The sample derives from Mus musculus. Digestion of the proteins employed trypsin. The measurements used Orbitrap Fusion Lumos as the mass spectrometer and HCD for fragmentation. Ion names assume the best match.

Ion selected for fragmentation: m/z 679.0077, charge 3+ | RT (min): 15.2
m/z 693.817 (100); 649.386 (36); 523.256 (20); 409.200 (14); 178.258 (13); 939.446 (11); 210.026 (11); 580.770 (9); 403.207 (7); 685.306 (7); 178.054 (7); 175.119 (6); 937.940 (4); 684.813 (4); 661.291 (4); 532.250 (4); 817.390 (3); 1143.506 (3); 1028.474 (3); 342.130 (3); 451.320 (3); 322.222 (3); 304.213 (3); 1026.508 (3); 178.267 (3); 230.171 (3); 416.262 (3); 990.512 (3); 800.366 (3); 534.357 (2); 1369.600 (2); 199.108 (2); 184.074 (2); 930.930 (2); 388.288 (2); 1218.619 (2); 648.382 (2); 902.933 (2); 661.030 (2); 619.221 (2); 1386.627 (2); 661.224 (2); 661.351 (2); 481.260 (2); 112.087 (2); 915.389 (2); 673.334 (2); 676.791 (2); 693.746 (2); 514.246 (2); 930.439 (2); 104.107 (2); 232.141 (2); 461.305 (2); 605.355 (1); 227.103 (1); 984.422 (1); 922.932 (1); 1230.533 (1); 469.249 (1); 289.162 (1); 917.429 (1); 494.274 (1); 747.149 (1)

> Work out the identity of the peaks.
[(693.82, "y12^2+"), (649.39, "b3"), (523.26, "y9^2+"), (409.20, "y7^2+"), (580.77, "y10^2+"), (403.21, "y4"), (685.31, "y12-NH3^2+"), (175.12, "y1"), (684.81, "y12-H2O^2+"), (661.29, "y6"), (532.25, "y5"), (817.39, "y7"), (1143.51, "y10-NH3"), (1028.47, "y9-NH3"), (342.13, "int DPE"), (990.51, "b6"), (800.37, "y7-NH3"), (534.36, "b2"), (1369.60, "y12-NH3"), (199.11, "int PE-CO"), (1218.62, "b8"), (1386.63, "y12"), (112.09, "imm R-NH3"), (915.39, "y8-NH3"), (673.33, "precursor-NH3^3+"), (232.14, "y2"), (227.10, "int PE")]

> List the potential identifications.
TK(tmtpro)DPEDLDREEGNGR - confident, 99%

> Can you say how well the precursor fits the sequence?
The calculated m/z is 679.0052, so the error is +3.6 ppm.

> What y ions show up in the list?
y1, y2, y4, y5, y6, y7, y9, y10 and y12.